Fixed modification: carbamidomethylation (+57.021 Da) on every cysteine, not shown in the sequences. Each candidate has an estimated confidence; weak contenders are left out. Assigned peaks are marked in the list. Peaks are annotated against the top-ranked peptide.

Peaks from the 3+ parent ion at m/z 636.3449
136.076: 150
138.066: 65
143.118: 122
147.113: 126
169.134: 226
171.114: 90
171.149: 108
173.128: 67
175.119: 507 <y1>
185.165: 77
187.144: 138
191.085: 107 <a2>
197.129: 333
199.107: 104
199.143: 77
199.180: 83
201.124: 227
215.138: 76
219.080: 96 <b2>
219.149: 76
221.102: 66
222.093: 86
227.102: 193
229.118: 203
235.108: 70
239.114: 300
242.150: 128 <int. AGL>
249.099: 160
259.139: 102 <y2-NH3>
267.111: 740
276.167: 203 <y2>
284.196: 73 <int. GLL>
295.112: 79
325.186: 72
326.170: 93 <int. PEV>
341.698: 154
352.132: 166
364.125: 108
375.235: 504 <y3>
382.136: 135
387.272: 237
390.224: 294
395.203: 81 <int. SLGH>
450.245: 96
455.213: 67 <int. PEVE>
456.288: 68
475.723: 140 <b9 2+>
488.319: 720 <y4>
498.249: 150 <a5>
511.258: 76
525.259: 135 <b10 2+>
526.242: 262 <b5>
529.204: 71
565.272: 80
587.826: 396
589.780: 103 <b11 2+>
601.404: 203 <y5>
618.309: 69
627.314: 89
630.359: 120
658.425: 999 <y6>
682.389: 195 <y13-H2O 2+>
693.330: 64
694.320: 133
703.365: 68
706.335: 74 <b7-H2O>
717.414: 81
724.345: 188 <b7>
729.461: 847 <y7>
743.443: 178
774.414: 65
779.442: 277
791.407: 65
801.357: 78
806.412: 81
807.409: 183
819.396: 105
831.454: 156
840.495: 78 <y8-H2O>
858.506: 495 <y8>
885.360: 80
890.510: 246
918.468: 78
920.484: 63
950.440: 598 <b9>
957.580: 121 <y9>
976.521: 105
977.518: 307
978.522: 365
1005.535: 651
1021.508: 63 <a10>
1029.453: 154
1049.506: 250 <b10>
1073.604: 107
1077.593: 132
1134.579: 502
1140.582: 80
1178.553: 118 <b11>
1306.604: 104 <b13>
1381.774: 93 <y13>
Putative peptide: MSLGHPTPEVEAGLLVTR (90%)
Calculated monoisotopic mass: 1905.9982 Da | Explained intensity: 43% | Bond coverage: 12 of 17 | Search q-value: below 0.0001 | Source protein: ATPase, AAA family (MXAN_3361, Q1D715) | Organism: Myxococcus xanthus | Order not shown by the fragments: M1-S2, L3-H5, P6-T7, P8-E9

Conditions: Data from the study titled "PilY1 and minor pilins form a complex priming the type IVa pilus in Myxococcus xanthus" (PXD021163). The sample was obtained from Myxococcus xanthus DK 1622. Sample conditions: strain: DK1622 derivative. Protease used: trypsin. Spectra from Q Exactive.